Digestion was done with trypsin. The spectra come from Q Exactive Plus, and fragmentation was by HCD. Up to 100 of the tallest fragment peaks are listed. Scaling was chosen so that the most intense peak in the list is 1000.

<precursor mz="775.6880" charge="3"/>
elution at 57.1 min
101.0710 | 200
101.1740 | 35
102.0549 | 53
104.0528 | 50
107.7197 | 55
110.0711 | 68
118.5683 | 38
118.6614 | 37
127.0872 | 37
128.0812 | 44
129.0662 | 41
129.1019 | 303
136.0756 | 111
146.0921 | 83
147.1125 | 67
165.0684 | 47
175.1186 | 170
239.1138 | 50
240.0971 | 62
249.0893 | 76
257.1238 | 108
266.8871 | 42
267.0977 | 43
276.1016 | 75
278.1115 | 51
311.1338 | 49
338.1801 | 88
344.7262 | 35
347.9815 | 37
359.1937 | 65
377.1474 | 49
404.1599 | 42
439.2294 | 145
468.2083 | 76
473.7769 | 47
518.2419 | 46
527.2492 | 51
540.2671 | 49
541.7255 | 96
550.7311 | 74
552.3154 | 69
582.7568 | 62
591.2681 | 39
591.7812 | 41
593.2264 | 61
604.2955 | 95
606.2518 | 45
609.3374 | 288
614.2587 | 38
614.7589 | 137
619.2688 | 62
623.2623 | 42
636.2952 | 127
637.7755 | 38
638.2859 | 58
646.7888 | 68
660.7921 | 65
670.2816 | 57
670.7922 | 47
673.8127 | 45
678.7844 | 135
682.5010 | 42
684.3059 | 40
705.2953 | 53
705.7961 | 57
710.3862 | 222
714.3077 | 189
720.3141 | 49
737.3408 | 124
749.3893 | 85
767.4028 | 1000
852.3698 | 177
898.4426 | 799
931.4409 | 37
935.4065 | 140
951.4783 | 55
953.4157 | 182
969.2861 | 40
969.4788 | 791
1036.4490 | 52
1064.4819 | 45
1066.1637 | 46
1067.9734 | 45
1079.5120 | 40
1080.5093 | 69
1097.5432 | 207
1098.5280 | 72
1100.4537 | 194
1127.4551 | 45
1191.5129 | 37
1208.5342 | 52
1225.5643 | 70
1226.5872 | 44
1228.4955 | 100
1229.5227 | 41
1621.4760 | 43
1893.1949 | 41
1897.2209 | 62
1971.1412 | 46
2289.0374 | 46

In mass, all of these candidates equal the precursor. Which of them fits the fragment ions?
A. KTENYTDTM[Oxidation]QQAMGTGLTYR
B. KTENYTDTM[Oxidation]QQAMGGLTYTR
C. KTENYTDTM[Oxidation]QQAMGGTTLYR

Answer: A
Matched b and y ions per candidate: 21 for A, 19 for B and 19 for C.

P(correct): 99%
Peaks accounted for: {"101.0710": "Q immonium", "102.0549": "E immonium", "104.0528": "M immonium", "136.0756": "Y immonium", "175.1186": "y1", "249.0893": "int(TM[Oxidation])", "257.1238": "int(QQ)", "276.1016": "int(M[Oxidation]Q)", "278.1115": "int(NY)", "338.1801": "y2", "359.1937": "b3", "377.1474": "int(TM[Oxidation]Q)", "404.1599": "int(M[Oxidation]QQ)", "439.2294": "y3", "468.2083": "b8-H2O++", "540.2671": "y10-H2O++", "541.7255": "b9-H2O++", "550.7311": "b9++", "552.3154": "y4", "604.2955": "y11-H2O++", "606.2518": "b10-NH3++", "609.3374": "y5", "614.7589": "b10++", "619.2688": "b5-NH3", "636.2952": "b5", "670.2816": "b11-NH3++", "678.7844": "b11++", "705.2953": "b12-H2O++", "705.7961": "b12-NH3++", "710.3862": "y6", "714.3077": "b12++", "720.3141": "b6-NH3", "737.3408": "b6", "749.3893": "y7-H2O", "767.4028": "y7", "852.3698": "b7", "898.4426": "y8", "935.4065": "b8-H2O", "951.4783": "y9-H2O", "953.4157": "b8", "969.4788": "y9", "1036.4490": "b9-CH4SO", "1079.5120": "y10-H2O", "1080.5093": "y10-NH3", "1097.5432": "y10", "1100.4537": "b9", "1228.4955": "b10"}